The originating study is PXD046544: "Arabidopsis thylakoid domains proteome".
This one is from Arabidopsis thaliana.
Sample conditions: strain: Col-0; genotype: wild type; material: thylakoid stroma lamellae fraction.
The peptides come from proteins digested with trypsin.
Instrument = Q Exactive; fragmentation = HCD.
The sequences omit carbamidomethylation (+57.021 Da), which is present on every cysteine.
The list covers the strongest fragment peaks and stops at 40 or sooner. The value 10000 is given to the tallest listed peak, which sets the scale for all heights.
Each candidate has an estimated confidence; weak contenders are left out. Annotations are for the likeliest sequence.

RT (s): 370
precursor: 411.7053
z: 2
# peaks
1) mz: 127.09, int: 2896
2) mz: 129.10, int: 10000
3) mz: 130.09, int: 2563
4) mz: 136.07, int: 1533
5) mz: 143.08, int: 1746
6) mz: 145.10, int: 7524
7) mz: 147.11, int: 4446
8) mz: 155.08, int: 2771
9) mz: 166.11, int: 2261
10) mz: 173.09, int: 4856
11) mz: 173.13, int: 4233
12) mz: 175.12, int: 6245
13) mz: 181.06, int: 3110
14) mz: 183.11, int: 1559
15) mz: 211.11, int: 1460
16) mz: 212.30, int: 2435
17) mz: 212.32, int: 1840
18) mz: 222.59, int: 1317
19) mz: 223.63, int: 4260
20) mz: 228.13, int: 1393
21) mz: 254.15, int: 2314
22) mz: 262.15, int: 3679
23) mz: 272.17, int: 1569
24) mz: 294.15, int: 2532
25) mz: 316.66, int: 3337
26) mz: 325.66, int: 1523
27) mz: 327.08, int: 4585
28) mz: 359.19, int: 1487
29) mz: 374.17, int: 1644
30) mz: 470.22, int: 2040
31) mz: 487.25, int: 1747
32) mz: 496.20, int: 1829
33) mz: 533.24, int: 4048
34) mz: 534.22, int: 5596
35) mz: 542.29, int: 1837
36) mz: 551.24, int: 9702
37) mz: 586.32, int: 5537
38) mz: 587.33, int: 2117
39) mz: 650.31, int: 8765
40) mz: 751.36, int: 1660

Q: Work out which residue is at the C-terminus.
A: Residue: lysine (K).

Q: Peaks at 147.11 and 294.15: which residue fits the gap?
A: The two peaks differ by 147.04; this matches methionine (M) with oxidation, residue mass 147.04.

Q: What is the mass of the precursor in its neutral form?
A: Taking the proton mass 1.00728 off the m/z and then multiplying by 2 gives 821.396 Da.

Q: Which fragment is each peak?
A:
| m/z | ion |
|---|---|
| 147.11 | y1+ |
| 294.15 | y2+ |
| 551.24 | y4+ |
| 650.31 | y5+ |
| 325.66 | y5++ |
| 751.36 | y6+ |
| 173.09 | b2+ |
| 129.10 | y1-H2O+ |
| 130.09 | y1-NH3+ |
| 359.19 | y3-CH4SO+ |
| 487.25 | y4-CH4SO+ |
| 533.24 | y4-H2O+ |
| 534.22 | y4-NH3+ |
| 586.32 | y5-CH4SO+ |
| 316.66 | y5-H2O++ |
| 155.08 | b2-H2O+ |
| 254.15 | b3-H2O+ |
| 145.10 | a2+ |
| 228.13 | int VQ |

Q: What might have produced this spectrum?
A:
#1 ATVQEM[+15.9949]K | 99%

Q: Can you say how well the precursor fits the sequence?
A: The calculated m/z equals 411.7049; accordingly, the error equals +0.9 ppm.

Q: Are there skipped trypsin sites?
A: Count: 0.